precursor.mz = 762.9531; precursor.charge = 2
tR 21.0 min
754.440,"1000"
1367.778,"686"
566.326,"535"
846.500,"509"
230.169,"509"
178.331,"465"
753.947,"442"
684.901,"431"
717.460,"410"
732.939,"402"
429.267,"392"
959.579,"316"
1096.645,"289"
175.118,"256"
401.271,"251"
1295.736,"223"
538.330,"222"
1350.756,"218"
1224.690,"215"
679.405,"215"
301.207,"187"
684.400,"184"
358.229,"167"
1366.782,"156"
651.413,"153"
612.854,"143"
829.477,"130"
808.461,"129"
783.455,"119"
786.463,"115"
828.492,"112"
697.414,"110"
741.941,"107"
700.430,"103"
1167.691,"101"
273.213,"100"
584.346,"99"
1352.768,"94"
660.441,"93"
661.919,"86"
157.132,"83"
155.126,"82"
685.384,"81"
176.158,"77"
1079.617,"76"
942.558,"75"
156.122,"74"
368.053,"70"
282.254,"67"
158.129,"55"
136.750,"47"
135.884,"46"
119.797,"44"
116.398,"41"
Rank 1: (tmt)-AGAHLQ(deam)GGAK(tmt)R (almost certain)
Mass error: -1.4 ppm; Intensity explained: 62%; Backbone bonds with an ion: 8 of 10; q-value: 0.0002; Order not fixed by the main ion series: G8-K10
Peak labels: 175.118 -> y1 | 230.169 -> tag ion | 273.213 -> a1 | 301.207 -> b1 | 358.229 -> b2 | 401.271 -> a3 | 429.267 -> b3 | 538.330 -> a4 | 566.326 -> b4 | 584.346 -> y9 2+ | 612.854 -> y10 2+ | 651.413 -> a5 | 660.441 -> y4 | 679.405 -> b5 | 700.430 -> y5-NH3 | 717.460 -> y5 | 753.947 -> precursor-H2O 2+ | 754.440 -> precursor-NH3 2+ | 808.461 -> b6 | 829.477 -> y6-NH3 | 846.500 -> y6 | 942.558 -> y7-NH3 | 959.579 -> y7 | 1079.617 -> y8-NH3 | 1096.645 -> y8 | 1167.691 -> y9 | 1224.690 -> y10

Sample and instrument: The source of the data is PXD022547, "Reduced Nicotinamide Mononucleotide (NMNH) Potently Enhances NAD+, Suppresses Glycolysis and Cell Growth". Species sampled: Homo sapiens. Sample details: material: cultured cells. Digestion enzyme: trypsin. The spectra come from Orbitrap Fusion Lumos, and fragmentation was by HCD.